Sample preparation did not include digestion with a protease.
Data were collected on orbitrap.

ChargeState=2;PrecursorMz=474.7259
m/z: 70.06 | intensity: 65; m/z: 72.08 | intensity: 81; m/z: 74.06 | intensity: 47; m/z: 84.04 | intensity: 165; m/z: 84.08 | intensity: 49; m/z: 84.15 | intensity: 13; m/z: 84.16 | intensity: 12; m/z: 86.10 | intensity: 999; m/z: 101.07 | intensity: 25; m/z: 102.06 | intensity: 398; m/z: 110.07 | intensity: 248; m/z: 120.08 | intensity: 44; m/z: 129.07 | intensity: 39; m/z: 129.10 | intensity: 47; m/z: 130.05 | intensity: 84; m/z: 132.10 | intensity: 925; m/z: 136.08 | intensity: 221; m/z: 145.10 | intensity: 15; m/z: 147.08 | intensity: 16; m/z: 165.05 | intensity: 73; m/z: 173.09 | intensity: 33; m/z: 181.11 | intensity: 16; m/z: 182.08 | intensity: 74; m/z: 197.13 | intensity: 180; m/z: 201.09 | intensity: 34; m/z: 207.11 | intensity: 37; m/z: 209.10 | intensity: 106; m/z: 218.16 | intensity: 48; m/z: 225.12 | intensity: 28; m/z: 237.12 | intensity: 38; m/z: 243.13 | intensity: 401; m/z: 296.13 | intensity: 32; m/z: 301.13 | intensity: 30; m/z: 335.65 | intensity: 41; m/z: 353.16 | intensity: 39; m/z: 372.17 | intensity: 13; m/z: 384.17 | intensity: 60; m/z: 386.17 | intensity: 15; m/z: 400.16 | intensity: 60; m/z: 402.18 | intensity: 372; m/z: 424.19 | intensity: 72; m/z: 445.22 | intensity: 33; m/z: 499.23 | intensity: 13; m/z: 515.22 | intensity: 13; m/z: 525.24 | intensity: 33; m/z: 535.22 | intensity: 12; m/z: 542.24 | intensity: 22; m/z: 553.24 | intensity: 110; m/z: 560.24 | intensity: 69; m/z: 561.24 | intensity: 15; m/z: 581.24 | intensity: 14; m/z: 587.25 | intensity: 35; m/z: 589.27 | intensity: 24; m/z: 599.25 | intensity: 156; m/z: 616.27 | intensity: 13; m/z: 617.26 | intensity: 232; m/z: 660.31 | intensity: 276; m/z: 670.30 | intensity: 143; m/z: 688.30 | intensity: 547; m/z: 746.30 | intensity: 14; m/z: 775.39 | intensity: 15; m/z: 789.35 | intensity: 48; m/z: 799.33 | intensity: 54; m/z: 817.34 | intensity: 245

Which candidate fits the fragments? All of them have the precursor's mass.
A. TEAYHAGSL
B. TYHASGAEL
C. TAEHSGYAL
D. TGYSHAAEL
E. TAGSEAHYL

(B)

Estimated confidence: firm
Marked peaks: imm. L/I at 86.10 | y1 at 132.10 | b7 at 688.30 | y2-H2O at 243.13 | imm. E at 102.06 | b3 at 402.18 | a7 at 660.31 | imm. H at 110.07 | b8 at 817.34 | b6 at 617.26 | imm. Y at 136.08 | imm. E-H2O at 84.04 | b6-H2O at 599.25 | b7-H2O at 670.30 | internal HA at 209.10 | y8²⁺ at 424.19 | b5 at 560.24 | b3-H2O at 384.17 | b8-H2O at 799.33 | a8 at 789.35 | a1 at 74.06 | b7-H2O²⁺ at 335.65 | internal HASG at 353.16 | internal GA at 129.07 | a2 at 237.12 | internal AE at 201.09 | internal AE-CO at 173.09 | internal HAS at 296.13 | internal YH at 301.13 | internal GA-CO at 101.07 | a6 at 589.27 | b5-H2O at 542.24 | internal HA-CO at 181.11 | internal YHA at 372.17